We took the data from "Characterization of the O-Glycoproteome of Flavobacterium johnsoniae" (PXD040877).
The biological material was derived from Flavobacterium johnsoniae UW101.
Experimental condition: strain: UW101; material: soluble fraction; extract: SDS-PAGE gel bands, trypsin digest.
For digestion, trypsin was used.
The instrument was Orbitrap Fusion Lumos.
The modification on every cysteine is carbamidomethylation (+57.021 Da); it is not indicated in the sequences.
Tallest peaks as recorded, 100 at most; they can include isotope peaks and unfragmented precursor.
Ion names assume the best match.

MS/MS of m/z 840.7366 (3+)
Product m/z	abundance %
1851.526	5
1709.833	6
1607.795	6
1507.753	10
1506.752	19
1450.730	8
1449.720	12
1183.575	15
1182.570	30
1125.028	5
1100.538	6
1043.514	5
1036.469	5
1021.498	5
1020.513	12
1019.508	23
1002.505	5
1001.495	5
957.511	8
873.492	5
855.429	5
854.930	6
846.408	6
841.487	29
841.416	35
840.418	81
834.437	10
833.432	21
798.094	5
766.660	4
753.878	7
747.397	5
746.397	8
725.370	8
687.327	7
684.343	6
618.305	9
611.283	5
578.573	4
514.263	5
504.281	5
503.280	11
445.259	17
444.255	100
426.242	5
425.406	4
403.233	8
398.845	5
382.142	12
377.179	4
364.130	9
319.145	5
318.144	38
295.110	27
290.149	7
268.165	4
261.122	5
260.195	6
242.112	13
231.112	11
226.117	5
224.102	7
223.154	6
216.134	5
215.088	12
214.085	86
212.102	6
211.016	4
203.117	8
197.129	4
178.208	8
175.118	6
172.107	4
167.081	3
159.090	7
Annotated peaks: 260.195 [y2]; 503.280 [y4]; 618.305 [y5]; 746.397 [y6]; 833.432 [y7]; 1019.508 [y8]; 1182.570 [y9]; 1449.720 [y12]; 725.370 [y12++]; 1506.752 [y13]; 753.878 [y13++]; 1607.795 [y14]; 854.930 [y15++]; 1021.498 [y18++]; 295.110 [b2]; 382.142 [b3]; 1001.495 [y8-H2O]; 846.408 [y15-NH3++]; 231.112 [b2-CH4SO]; 318.144 [b3-CH4SO]; 364.130 [b3-H2O]; 212.102 [internal GPG]; 224.102 [internal SPG-H2O]; 242.112 [internal SPG]; 268.165 [internal PGI]; 159.090 [imm. W]; 319.145 [b3-CH4SO isotope]; 504.281 [y4 isotope]; 747.397 [y6 isotope]; 834.437 [y7 isotope]; 855.429 [y15++ isotope]; 1002.505 [y8-H2O isotope]; 1020.513 [y8 isotope]; 1183.575 [y9 isotope]; 1450.730 [y12 isotope]; 1507.753 [y13 isotope]
Call: FM[Oxidation]SPGYLTTGPGIYWSKDENLK (99%)
Chemical formula: C116H170N26O35S | Error: -6.5 ppm | Intensity explained: 43% | Cleavages seen: 14 of 21 | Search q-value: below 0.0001 | From protein: DUF3078 domain-containing protein (Fjoh_1173, A5FKR4) | Measured neutral mass: 2519.188 Da | Order not shown by the fragments: F1-M2, G5-L7, P11-I13, E19-N20, L21-K22